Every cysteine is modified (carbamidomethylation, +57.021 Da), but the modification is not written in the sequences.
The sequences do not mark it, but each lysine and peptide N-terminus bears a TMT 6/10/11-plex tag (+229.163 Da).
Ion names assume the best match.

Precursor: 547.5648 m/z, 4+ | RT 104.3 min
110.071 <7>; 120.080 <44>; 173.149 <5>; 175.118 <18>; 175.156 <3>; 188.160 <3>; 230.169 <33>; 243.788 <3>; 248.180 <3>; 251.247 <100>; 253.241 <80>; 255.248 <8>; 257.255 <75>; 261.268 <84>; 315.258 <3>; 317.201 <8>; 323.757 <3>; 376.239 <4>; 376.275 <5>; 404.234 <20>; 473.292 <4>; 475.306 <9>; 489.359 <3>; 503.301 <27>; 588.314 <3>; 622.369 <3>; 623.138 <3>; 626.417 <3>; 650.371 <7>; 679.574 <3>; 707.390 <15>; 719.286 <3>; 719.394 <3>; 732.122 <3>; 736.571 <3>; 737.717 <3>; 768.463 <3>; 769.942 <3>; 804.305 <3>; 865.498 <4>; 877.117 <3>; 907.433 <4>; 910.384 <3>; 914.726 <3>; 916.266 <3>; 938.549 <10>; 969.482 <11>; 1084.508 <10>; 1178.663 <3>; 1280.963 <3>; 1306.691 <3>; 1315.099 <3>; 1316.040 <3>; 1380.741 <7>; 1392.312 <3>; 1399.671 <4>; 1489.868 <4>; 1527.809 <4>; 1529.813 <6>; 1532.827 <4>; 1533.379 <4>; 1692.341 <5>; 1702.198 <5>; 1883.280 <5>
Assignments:
y1 +R: 175.118
b1 +S: 317.201
b2 +S: 404.234
b3 +V: 503.301
b4 +F: 650.371
b5 +G: 707.390
b7 +FD: 969.482
b8 +D: 1084.508
a2: 376.239
a3: 475.306
internal DDK: 588.314
immonium F: 120.080
intact tag: 230.169
Match: SSVFGFDDKDKVR
Match probability: 99%
Theoretical neutral mass: 2186.2304 Da | Precursor error: -0.1 ppm | Bonds covered: 8 of 12 | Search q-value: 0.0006 | Source protein: Major vault protein (MGAL_10B062589, A0A8B6C847) | Position in protein: 602-614 | Species: Mytilus galloprovincialis | Order not fixed by the main ion series: F6-D7, K9-V12

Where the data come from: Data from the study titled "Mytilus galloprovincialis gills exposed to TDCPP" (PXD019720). Organism(s): Mytilus galloprovincialis. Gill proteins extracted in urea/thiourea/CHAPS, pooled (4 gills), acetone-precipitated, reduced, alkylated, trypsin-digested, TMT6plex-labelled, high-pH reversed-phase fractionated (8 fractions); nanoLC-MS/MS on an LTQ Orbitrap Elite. Experimental condition: run type: fraction series; material: gills; mixed conditions: control, solvent control (acetone) and TDCPP 10 µg/L at 7 and 28 days; extract: high pH reversed-phase peptide fraction; fraction: fraction 6. For digestion, trypsin was used. Mass spectrometer: LTQ Orbitrap Elite.